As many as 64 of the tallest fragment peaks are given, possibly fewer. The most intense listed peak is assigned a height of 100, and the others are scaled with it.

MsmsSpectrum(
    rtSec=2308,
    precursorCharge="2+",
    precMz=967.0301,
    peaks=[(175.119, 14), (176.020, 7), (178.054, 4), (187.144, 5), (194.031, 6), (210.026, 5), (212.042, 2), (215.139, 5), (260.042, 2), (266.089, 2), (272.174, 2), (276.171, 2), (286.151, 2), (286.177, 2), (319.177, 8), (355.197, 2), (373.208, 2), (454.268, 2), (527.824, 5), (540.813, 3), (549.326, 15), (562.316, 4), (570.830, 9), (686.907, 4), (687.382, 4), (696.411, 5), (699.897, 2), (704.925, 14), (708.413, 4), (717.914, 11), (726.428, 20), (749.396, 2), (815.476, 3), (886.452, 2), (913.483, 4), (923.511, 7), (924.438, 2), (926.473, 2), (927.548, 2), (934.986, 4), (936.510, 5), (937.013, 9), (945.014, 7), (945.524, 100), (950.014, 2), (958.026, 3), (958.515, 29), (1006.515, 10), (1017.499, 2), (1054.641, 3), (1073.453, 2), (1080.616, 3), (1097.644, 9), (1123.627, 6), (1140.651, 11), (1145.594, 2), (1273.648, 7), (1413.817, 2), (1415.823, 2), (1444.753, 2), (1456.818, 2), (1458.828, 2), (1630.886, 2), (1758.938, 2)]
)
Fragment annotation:
m/z 175.119: y1 +R
m/z 1006.515: y8
m/z 215.139: b2 +TL
m/z 286.177: b3 +A
m/z 373.208: b4 +S
m/z 927.548: b9
m/z 1630.886: b15
m/z 1758.938: b16 +Q
m/z 286.151: y2-NH3
m/z 1145.594: y9-NH3
m/z 1273.648: y11-NH3
m/z 1444.753: y12-NH3
m/z 355.197: b4-H2O
m/z 454.268: b5-H2O
m/z 187.144: a2
m/z 958.026: precursor-H2O^2
m/z 958.515: precursor-NH3^2
Assignment: TLASVK[+43.0058]GARPFSQLMQR [low]

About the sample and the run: The sample was obtained from Candidatus Nitrospira inopinata. Enzyme used for proteolysis: trypsin. MS2 spectra: HCD, acquired on Q Exactive HF.